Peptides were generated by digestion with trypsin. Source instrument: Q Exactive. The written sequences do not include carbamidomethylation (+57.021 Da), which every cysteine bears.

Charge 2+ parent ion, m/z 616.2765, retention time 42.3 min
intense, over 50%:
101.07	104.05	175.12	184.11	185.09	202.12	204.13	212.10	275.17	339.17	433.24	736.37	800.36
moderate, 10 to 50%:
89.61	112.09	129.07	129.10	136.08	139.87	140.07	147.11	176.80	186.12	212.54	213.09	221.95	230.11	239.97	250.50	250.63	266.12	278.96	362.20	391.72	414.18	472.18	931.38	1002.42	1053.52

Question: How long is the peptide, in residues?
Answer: The peptide is 12 residues long.

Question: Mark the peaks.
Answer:
y8: 800.36
y2: 204.13
b2-H2O: 212.10
imm(M): 104.05
y3: 275.17
y8-CH4SO: 736.37
a1: 101.07
a2: 202.12
y5: 433.24
y9: 931.38
y1-H2O: 129.10
b2-NH3: 213.09
y4: 362.20
b2: 230.11
y10: 1002.42
imm(Y): 136.08
internal AG: 129.07
b5-NH3: 472.18
y1: 147.11
b4-H2O: 414.18
y2-H2O: 186.12

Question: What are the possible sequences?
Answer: QTAMGYM[+15.9949]ASAGK
Match probability: 0.99